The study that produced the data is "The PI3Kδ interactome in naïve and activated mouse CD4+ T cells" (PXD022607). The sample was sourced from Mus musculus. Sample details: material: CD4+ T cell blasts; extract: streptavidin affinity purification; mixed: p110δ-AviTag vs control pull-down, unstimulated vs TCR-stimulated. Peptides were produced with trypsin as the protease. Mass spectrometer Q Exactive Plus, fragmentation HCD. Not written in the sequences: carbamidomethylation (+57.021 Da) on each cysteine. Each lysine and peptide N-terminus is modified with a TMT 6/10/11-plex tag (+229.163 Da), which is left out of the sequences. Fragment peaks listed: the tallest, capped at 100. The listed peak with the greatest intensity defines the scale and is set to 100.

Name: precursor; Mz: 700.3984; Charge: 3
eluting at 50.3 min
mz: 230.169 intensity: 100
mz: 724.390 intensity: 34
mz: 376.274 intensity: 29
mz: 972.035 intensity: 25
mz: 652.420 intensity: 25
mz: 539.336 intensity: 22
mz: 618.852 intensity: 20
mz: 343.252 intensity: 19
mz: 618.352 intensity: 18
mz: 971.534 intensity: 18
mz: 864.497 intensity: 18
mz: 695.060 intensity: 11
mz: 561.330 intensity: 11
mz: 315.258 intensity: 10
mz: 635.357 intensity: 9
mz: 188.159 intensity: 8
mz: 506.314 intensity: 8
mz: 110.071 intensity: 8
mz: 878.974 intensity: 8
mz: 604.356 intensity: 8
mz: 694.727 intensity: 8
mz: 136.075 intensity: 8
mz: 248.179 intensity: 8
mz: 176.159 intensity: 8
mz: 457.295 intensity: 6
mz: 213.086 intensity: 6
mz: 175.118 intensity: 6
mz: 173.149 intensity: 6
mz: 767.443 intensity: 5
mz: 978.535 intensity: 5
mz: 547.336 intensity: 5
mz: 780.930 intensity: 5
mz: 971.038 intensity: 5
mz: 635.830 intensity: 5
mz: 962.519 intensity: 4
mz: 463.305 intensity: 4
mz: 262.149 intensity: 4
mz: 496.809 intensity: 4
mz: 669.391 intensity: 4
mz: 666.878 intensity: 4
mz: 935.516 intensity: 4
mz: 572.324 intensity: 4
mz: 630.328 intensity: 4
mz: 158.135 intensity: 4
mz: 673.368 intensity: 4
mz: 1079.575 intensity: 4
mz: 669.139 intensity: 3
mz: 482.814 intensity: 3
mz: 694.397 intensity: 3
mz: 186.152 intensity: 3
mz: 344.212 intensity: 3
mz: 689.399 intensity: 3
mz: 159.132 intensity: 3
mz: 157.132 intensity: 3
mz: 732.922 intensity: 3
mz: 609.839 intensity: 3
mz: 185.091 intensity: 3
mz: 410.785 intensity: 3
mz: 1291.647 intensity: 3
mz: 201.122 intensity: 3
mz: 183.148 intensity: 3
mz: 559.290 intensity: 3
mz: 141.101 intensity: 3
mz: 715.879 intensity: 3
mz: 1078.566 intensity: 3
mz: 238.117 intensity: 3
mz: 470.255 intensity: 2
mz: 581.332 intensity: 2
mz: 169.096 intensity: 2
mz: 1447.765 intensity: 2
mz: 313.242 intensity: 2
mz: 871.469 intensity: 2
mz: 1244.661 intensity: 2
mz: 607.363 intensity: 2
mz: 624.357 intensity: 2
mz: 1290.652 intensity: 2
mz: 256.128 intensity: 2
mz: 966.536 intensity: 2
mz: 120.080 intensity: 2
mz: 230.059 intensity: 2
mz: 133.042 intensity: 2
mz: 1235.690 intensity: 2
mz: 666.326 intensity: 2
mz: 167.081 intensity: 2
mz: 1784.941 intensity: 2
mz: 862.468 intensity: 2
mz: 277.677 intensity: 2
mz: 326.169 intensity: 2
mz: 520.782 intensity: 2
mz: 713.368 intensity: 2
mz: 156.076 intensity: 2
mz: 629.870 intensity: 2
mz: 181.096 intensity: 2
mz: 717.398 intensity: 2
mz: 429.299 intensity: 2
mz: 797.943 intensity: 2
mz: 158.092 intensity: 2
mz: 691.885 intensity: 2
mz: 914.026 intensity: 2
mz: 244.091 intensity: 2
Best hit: LYEKENPDIYK (99%)
Modifications: only the fixed ones; Formula: C89[13C]12H158N17[15N]3O27; Monoisotopic mass: 2098.1919 Da; Observed mass: 2098.173 Da
Peak labels:
mz,ion
376.274,y1
539.336,y2
652.420,y3
767.443,y4
864.497,y5
978.535,y6
732.922,y8^2
878.974,y10^2
343.252,b1
506.314,b2
635.357,b3
496.809,b4^2
561.330,b5^2
1235.690,b6
618.352,b6^2
666.878,b7^2
1447.765,b8
724.390,b8^2
780.930,b9^2
862.468,b10^2
609.839,b6-NH3^2
715.879,b8-NH3^2
315.258,a1
607.363,a3
694.397,precursor-H2O^3
694.727,precursor-NH3^3
185.091,internal PD-CO
213.086,internal PD
244.091,internal EN
326.169,internal PDI
136.075,imm(Y)
230.169,tag ion
618.852,b6^2+i
695.060,precursor-NH3^3+i